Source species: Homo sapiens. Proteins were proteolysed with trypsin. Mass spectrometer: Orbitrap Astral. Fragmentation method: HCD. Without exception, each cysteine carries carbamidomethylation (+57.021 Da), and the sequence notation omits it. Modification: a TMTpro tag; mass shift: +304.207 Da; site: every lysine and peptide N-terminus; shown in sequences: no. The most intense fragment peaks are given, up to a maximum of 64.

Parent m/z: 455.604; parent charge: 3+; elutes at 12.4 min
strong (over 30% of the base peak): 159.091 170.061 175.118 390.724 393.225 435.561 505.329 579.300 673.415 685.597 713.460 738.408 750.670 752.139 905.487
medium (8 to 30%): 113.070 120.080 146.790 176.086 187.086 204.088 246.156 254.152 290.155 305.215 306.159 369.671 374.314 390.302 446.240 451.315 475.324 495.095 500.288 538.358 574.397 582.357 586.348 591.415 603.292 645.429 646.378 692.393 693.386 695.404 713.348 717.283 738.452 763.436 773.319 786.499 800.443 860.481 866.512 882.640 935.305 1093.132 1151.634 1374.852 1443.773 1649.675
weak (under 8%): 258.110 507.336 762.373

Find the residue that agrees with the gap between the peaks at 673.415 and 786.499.
The spacing comes out at 113.084. That corresponds to leucine or isoleucine (L/I), residue mass 113.084.

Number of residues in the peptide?
The peptide is 9 residues long.

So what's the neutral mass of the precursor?
That works out to 1363.790 Da: (m/z − 1.00728) × 3.

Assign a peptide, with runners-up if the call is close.
LSPALWFAR
Confidence: very strong, 99%

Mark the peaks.
imm. F: 120.08
imm. W: 159.09
y1: 175.12
y2: 246.16
y4^2: 290.16
tag ion: 305.22
a1: 390.30
y3: 393.23
b2: 505.33
a3: 574.40
y4: 579.30
b4: 673.42
y5: 692.39
y6: 763.44
b5: 786.50
y7: 860.48

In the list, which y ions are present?
y1, y2, y3, y4, y5, y6 and y7.

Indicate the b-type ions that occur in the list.
b2, b4 and b5.